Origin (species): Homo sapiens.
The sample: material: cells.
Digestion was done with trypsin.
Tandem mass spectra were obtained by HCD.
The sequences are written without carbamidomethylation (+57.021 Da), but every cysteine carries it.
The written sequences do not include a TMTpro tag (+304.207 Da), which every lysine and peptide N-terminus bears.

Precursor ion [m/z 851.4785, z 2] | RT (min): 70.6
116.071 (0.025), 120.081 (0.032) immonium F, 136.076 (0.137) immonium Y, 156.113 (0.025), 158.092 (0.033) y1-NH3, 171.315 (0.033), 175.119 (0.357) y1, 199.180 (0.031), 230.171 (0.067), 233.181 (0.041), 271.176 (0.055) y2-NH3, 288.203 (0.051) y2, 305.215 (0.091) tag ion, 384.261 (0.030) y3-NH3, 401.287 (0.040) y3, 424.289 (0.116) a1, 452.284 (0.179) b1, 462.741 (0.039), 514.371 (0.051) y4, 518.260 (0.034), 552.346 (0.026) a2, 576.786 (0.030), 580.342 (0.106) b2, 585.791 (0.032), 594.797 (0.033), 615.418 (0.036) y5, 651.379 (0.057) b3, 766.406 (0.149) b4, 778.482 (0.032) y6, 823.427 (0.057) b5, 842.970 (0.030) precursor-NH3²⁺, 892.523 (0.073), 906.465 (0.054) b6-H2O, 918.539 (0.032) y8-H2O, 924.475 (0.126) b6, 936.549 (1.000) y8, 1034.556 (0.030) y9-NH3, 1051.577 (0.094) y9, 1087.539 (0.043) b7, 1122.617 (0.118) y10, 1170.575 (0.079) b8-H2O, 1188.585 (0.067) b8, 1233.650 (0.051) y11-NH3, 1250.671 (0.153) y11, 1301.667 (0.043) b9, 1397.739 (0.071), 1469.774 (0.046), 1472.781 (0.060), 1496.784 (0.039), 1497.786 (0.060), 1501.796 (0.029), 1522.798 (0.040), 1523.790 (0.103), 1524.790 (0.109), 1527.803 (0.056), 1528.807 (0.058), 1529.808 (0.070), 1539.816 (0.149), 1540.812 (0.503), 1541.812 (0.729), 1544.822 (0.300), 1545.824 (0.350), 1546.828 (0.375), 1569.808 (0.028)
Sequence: FQADGTYTLIIR
Chance of being right: 99%
PTMs: only the fixed ones; Molecular formula: C72[13C]7H125N17[15N]2O22; Precursor mass error: +0.1 ppm; Explained intensity: 49%; Backbone bonds with an ion: 11 of 11; Precursor neutral mass: 1700.942 Da